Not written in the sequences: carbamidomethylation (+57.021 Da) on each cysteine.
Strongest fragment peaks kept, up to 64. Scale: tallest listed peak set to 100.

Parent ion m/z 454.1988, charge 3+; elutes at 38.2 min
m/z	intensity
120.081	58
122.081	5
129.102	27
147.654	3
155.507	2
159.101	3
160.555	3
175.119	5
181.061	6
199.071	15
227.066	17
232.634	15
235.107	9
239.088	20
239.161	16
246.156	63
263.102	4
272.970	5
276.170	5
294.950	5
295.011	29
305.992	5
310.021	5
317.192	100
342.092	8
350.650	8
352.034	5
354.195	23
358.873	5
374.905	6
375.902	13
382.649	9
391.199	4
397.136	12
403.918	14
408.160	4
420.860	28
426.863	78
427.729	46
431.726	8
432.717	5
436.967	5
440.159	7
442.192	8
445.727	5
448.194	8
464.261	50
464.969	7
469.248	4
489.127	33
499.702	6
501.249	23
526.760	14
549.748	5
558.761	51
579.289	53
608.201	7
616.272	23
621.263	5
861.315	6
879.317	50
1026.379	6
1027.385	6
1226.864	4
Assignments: 120.08 = imm. F, 159.10 = y3++, 175.12 = y1, 227.07 = b2-H2O, 232.63 = y4++, 235.11 = internal-DF-CO, 246.16 = y2, 263.10 = internal-DF, 276.17 = internal-FK, 317.19 = y3, 342.09 = b3-H2O, 354.20 = y6++, 382.65 = b6-H2O++, 391.20 = internal-FKD, 427.73 = y7++, 440.16 = b7-H2O++, 448.19 = p-H2O+++, 464.26 = y4, 469.25 = y8-CH4SO++, 489.13 = b4-H2O, 501.25 = y8++, 526.76 = y9-CH4SO++, 558.76 = y9++, 579.29 = y5, 616.27 = y10++, 879.32 = b7-H2O, 1026.38 = b8-H2O, 1027.39 = b8-H2O isotope
Peptide call: EDDM[Oxidation]FKDFAAR - firm, 99%

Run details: The analysed material came from Homo sapiens. Cleaved with trypsin. Fragmentation type: HCD.